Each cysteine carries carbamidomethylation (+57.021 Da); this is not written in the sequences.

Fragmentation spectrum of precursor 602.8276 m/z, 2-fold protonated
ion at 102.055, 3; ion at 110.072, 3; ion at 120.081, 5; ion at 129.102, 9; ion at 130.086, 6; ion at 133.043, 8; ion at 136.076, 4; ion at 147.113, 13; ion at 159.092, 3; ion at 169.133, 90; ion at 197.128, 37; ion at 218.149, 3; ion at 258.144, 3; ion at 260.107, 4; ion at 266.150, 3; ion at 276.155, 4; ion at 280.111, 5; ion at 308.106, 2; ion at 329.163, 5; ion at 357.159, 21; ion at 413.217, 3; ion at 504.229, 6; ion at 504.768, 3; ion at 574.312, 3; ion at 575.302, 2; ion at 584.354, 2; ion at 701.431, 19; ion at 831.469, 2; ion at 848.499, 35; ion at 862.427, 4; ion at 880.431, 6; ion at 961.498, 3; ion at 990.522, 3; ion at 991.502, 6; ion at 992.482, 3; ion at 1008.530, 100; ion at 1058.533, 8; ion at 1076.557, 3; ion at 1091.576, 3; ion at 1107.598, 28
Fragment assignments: 147.11 y1+; 276.16 y2+; 701.43 y6+; 848.50 y7+; 1008.53 y8+; 504.77 y8++; 1107.60 y9+; 197.13 b2+; 357.16 b3+; 504.23 b4+; 129.10 y1-H2O+; 130.09 y1-NH3+; 258.14 y2-H2O+; 584.35 y5-H2O+; 831.47 y7-NH3+; 990.52 y8-H2O+; 991.50 y8-NH3+; 169.13 a2+; 329.16 a3+; 260.11 int VC; 280.11 int CF-CO; 308.11 int CF; 102.06 imm(E); 120.08 imm(F); 133.04 imm(C(cam))
Sequences that fit:
  PVCFVGRLEK (99%)
Molecular formula: C54H89N15O14S
Calculated mass: 1203.6434 Da
Precursor error: -2.3 ppm
Bonds covered: 6 of 9
Precursor neutral mass: 1203.641 Da
Residues the ladder does not order: V5-L8

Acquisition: The biological material was derived from Homo sapiens. The proteins had been digested by trypsin. Method used for fragmentation: HCD.